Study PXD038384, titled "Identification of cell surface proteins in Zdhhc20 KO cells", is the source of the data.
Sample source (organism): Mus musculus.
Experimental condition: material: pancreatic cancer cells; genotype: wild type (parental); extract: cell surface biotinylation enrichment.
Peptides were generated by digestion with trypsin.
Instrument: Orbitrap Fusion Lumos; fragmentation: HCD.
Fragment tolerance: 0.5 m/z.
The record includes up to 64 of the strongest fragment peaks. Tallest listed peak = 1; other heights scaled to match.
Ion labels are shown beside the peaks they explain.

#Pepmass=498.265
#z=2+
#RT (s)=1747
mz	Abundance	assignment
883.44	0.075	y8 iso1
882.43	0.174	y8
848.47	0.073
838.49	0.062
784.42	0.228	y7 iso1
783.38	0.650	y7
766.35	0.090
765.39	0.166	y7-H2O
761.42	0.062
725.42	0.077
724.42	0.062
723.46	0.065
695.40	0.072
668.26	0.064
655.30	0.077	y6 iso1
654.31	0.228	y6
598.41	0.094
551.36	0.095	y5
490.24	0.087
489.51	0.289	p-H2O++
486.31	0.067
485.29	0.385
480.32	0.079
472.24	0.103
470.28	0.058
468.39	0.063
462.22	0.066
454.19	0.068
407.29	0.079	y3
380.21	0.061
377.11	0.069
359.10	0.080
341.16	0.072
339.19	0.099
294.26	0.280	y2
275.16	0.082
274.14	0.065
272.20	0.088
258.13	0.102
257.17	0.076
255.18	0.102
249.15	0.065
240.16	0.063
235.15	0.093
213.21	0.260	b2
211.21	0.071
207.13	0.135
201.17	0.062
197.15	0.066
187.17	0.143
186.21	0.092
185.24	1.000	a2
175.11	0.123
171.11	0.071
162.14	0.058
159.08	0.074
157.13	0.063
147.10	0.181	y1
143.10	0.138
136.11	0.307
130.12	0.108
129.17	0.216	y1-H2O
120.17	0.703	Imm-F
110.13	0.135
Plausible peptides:
* LVECGSLFK | high, 99%
Modifications: none
Formula: C45H74N10O13S
Matched intensity: 51%
Protein match: Plexin-B2 (Plxnb2, B2RXS4)